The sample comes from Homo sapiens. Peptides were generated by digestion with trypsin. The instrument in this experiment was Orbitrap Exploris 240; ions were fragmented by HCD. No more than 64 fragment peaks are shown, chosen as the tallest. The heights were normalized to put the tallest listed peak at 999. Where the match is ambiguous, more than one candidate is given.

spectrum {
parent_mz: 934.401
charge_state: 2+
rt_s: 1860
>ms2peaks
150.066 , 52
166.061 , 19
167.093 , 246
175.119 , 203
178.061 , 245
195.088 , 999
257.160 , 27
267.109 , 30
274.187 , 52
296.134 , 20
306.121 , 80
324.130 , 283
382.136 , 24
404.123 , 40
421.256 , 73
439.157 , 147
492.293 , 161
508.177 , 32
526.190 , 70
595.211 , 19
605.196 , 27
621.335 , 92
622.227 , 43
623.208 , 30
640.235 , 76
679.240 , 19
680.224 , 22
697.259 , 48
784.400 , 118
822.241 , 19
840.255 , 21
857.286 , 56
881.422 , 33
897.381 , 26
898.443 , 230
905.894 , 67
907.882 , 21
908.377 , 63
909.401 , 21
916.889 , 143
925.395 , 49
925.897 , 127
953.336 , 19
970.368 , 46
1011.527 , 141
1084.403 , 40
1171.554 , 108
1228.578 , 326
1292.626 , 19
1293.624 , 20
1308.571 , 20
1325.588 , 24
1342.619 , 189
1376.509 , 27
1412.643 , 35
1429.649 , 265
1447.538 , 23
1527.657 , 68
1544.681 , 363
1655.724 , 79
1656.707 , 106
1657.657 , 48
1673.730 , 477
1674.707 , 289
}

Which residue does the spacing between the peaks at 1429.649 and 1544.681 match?
Here the gap is 115.032, a match for aspartate (D) with its residue mass of 115.027.

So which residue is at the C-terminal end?
That is arginine (R).

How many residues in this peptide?
The peptide is 16 residues long.

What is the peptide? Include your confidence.
  GHEDSNGC(cam)INYEAFVR [99%]

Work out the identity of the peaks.
167.09 = a2; 175.12 = y1; 195.09 = b2; 257.16 = y2-NH3; 267.11 = internal-HE; 274.19 = y2; 296.13 = a3; 306.12 = b3-H2O; 324.13 = b3; 382.14 = internal-HED; 421.26 = y3; 439.16 = b4; 492.29 = y4; 508.18 = b5-H2O; 526.19 = b5; 621.34 = y5; 622.23 = b6-H2O; 623.21 = b6-NH3; 640.24 = b6; 679.24 = b7-H2O; 680.22 = b7-NH3; 697.26 = b7; 784.40 = y6; 840.26 = b8-NH3; 857.29 = b8; 881.42 = y7-NH3; 897.38 = y15-NH3^2; 898.44 = y7; 905.89 = y15^2; 925.40 = prec-H2O^2; 925.90 = prec-NH3^2; 953.34 = b9-NH3; 970.37 = b9; 1011.53 = y8; 1084.40 = b10; 1171.55 = y9; 1228.58 = y10; 1325.59 = y11-NH3; 1342.62 = y11; 1376.51 = b12; 1429.65 = y12; 1527.66 = y13-NH3; 1544.68 = y13; 1655.72 = y14-H2O; 1656.71 = y14-NH3; 1673.73 = y14

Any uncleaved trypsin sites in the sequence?
There are none.

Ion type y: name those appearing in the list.
y1, y2, y3, y4, y5, y6, y7, y8, y9, y10, y11, y12, y13, y14 and y15.

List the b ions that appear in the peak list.
b2, b3, b4, b5, b6, b7, b8, b9, b10 and b12.